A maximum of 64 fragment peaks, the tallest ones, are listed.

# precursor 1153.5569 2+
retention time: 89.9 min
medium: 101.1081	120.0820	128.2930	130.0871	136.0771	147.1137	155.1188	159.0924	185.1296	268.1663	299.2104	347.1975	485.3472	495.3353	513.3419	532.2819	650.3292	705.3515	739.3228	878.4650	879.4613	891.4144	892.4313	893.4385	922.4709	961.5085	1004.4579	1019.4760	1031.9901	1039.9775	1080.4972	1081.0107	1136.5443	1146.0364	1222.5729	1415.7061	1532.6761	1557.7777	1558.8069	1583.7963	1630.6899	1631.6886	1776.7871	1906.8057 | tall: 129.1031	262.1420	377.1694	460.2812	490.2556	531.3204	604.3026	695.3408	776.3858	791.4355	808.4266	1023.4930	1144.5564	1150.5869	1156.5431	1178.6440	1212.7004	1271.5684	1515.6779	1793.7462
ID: KVATLYDMIDHQDATNLDDK, very strong
Modified residues: none
Precursor error: +4.2 ppm
Explained intensity: 54%
Backbone bonds with an ion: 17 of 19
Annotated peaks: {"101.1081": "a1", "129.1031": "y1-H2O", "130.0871": "y1-NH3", "136.0771": "imm Y", "147.1137": "y1", "262.1420": "y2", "299.2104": "b3", "377.1694": "y3", "485.3472": "a5", "490.2556": "y4", "495.3353": "b5-H2O", "513.3419": "b5", "604.3026": "y5", "705.3515": "y6", "776.3858": "y7", "791.4355": "b7", "891.4144": "y8", "922.4709": "b8", "1004.4579": "y17^2+", "1019.4760": "y9", "1039.9775": "y18^2+", "1080.4972": "b19^2+", "1081.0107": "y19-NH3^2+", "1144.5564": "p-H2O^2+", "1150.5869": "b10", "1156.5431": "y10", "1271.5684": "y11", "1415.7061": "b12", "1515.6779": "y13", "1630.6899": "y14", "1631.6886": "y14 isotope"}

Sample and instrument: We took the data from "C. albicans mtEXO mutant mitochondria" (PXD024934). This sample is of Candida albicans origin. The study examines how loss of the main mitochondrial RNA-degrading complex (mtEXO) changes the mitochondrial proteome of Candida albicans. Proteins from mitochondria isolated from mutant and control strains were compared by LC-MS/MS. Sample conditions: material: isolated mitochondria; extract: FASP trypsin digest. Digest: trypsin. How were the spectra acquired? On LTQ Orbitrap Elite, using HCD.